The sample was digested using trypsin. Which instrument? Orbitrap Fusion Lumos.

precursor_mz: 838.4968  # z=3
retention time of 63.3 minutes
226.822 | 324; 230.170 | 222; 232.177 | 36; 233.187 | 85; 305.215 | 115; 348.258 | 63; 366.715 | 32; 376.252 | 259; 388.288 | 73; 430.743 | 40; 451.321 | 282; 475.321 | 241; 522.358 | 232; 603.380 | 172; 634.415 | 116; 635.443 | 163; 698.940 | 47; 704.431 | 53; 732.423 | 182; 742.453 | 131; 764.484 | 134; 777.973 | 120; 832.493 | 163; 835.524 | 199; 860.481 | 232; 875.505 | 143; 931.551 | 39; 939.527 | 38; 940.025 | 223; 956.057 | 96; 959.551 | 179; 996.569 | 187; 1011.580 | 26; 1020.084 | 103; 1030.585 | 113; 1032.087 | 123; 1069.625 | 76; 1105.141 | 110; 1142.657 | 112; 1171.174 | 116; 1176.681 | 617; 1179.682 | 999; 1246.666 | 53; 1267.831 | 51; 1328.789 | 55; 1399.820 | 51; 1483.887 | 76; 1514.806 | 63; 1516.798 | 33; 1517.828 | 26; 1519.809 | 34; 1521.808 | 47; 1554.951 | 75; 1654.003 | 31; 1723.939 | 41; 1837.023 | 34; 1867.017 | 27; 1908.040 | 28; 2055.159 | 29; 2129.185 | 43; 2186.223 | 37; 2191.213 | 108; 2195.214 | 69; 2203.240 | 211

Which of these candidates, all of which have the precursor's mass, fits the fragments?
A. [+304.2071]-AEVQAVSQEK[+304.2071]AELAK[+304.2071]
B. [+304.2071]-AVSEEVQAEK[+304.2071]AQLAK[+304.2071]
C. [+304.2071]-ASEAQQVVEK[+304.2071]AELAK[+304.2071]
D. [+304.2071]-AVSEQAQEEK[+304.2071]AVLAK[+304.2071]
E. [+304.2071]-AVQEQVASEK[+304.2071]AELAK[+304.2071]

[+304.2071]-AVQEQVASEK[+304.2071]AELAK[+304.2071], option E. The number of matched b and y ions is 16 for A, 10 for B, 15 for C, 10 for D and 27 for E.

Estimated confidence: 0.99
Fragment assignments:
305.215 → whole tag
348.258 → a1+
376.252 → b1+
451.321 → y1+
475.321 → b2+
522.358 → y2+
603.380 → b3+
634.415 → y6++
635.443 → y3+
698.940 → y7++
704.431 → a4+
732.423 → b4+
742.453 → y8++
764.484 → y4+
777.973 → y9++
832.493 → p-H2O+++
835.524 → y5+
860.481 → b5+
875.505 → b11++
931.551 → a6+
940.025 → b12++
956.057 → y12++
959.551 → b6+
996.569 → b13++
1011.580 → y13-NH3++
1020.084 → y13++
1030.585 → b7+
1032.087 → b14++
1069.625 → y14++
1246.666 → b9+
1267.831 → y6+
1554.951 → y9+
1654.003 → y10+